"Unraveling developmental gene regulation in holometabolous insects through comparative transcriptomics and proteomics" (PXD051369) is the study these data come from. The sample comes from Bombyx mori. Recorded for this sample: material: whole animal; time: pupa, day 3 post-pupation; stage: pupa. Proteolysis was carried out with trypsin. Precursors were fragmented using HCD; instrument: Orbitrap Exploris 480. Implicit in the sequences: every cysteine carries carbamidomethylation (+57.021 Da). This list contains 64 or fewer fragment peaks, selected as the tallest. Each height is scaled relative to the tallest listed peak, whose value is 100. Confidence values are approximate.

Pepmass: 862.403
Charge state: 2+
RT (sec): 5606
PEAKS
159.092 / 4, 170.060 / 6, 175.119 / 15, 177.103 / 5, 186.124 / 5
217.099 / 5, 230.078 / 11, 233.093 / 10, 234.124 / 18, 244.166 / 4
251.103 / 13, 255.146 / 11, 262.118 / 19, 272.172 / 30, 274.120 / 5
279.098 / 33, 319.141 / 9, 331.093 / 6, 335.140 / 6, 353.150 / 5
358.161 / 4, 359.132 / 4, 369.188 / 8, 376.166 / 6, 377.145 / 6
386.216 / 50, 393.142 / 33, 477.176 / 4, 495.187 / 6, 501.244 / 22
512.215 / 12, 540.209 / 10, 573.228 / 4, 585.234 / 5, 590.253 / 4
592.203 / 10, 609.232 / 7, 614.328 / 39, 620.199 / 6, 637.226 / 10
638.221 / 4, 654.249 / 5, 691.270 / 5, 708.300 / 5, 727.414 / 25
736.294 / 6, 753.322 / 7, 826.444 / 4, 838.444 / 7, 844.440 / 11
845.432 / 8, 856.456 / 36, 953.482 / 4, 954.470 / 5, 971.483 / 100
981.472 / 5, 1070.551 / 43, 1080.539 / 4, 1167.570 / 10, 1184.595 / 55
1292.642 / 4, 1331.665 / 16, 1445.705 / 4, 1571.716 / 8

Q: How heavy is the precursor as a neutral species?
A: Neutral mass = 2 × (m/z − 1.00728) = 1722.791 Da.

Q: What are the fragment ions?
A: 175.12: y1 +R; 272.17: y2 +P; 386.22: y3 +N; 501.24: y4 +D; 614.33: y5 +I; 727.41: y6 +I; 856.46: y7 +E; 971.48: y8 +D; 1070.55: y9 +V; 1184.60: y10 +N; 1331.67: y11 +F; 1445.71: y12 +N; 279.10: b2 +YD; 393.14: b3 +N; 540.21: b4 +F; 654.25: b5 +N; 753.32: b6 +V; 255.15: y2-NH3; 369.19: y3-NH3; 838.44: y7-H2O; 1167.57: y10-NH3; 637.23: b5-NH3; 736.29: b6-NH3; 251.10: a2; 512.22: a4; 230.08: int(DN); 234.12: int(NF-CO); 262.12: int(NF); 358.16: int(DEI); 377.15: int(DNF)

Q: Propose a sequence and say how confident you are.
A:
* YDNFNVDEIIDNPR: secure, 99%

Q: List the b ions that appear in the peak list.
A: b2, b3, b4, b5 and b6.